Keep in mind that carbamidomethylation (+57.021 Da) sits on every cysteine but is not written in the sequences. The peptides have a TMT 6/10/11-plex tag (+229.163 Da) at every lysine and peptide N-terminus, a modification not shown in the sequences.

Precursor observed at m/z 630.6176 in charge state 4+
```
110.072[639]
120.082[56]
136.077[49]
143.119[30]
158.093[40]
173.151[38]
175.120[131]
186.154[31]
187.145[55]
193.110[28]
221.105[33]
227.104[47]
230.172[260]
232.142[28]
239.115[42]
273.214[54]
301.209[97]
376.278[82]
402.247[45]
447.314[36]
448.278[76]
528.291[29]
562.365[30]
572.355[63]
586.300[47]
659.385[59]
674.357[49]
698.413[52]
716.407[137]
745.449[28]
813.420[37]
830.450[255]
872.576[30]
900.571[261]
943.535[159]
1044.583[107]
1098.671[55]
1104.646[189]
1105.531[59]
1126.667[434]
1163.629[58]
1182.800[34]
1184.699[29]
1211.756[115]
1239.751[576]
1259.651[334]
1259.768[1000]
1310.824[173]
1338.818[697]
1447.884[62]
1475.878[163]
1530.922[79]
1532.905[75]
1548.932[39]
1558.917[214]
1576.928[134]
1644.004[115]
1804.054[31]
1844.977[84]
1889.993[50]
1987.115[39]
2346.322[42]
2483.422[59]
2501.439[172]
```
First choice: AGQGKPELVHTLNGSGLAVGR
Match probability: 99%
Runners-up: none in contention
Calculated monoisotopic mass: 2518.4385 Da; Precursor mass error: +1.1 ppm; Explained intensity: 64%; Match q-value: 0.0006; Protein: Serine--tRNA ligase (serS, Q0KDK9); Position in protein: 378-398; Measured neutral mass: 2518.441 Da; Residues the ladder does not order: G2-K5, P6-E7, G16-L17, A18-V19
What each peak is: 1338.82 b9; 110.07 H immonium; 1239.75 b8; 1126.67 b7; 900.57 b5; 230.17 cleaved tag; 830.45 y9; 1558.92 b11-18; 1310.82 a9; 1475.88 b10; 943.54 y10; 716.41 y8; 1576.93 b11; 175.12 y1; 1211.76 a8; 1044.58 y11; 301.21 b1; 572.36 y6; 1447.88 a10; 659.39 y7; 1163.63 y12-18; 1098.67 a7; 273.21 a1; 227.10 int. PE; 402.25 y4; 239.12 int. HT; 158.09 y1-17; 1987.12 b16-18; 1548.93 a11; 813.42 y9-17; 221.11 int. HT-18; 1804.05 b13; 872.58 a5; 232.14 y2

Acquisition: Sample source (organism): Cupriavidus necator H16. Sample conditions: strain: H16; material: cells. Protein digestion was performed with trypsin. The data come from Q Exactive. Note that fragments of known charge are reported as if singly charged.